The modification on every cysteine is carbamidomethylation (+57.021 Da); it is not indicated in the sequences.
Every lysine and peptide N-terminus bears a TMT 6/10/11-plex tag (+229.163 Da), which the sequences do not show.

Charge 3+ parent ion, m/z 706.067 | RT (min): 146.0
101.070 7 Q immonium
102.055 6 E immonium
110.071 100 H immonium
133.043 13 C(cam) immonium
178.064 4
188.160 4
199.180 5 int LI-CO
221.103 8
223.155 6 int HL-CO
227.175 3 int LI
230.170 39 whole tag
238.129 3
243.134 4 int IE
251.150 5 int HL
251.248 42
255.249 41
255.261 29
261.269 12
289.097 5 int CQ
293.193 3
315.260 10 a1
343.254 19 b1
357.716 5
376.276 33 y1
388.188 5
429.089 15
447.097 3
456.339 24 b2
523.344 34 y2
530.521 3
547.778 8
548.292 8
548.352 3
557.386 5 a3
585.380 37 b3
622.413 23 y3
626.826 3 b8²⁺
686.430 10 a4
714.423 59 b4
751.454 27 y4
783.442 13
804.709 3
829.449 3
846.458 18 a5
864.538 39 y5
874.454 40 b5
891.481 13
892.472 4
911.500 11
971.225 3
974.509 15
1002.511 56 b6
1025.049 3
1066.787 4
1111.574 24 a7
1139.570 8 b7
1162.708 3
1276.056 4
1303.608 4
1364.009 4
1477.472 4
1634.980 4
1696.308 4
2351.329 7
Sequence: IIEECQHLIEVFK
Confidence in the match: 99%
Next best: n/a
PTMs: only the fixed ones | Calculated monoisotopic mass: 2115.1804 Da | Matched intensity: 69% | Backbone bonds with an ion: 12 of 12 | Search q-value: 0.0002

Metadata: The biological material was derived from Cyprinodon variegatus. Sample details: run type: fraction series; material: liver; sex: male; TMT mix: 5 ethinyl estradiol 100 ng/L pools and 5 solvent control (DMSO) pools; time: 7 days exposure. The protein sample was treated with trypsin for digestion. Spectra were acquired on LTQ Orbitrap Elite.